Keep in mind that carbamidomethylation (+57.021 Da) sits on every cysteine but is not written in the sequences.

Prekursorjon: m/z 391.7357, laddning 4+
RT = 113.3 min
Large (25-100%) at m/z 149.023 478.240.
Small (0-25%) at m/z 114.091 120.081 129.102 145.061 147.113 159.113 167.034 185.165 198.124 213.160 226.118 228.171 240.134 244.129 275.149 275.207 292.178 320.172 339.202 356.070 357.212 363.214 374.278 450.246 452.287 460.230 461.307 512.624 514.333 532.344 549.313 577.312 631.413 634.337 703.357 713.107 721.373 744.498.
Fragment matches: 129.102 [y1-H2O]; 147.113 [y1]; 226.118 [internal-SVG-H2O]; 244.129 [internal-SVG]; 275.207 [y2]; 292.178 [a2]; 320.172 [b2]; 357.212 [internal-GSVI]; 363.214 [a3]; 374.278 [y3]; 450.246 [a4]; 460.230 [b4-H2O]; 461.307 [y4]; 478.240 [b4]; 514.333 [y5-H2O]; 532.344 [y5]; 549.313 [a5]; 577.312 [b5]; 631.413 [y6]; 634.337 [b6]; 703.357 [b7-H2O]; 744.498 [y7]
Ranked matches:
  RYASVGSVIVASVKK, probability 99%
Backbone bonds with an ion: 11 of 14
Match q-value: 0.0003
Residues the ladder does not order: R1-Y2, A3-S4, S7-V8

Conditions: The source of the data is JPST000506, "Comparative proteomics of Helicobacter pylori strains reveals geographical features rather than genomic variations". Sample details: organism: Helicobacter pylori. Proteins were subjected to digestion with trypsin.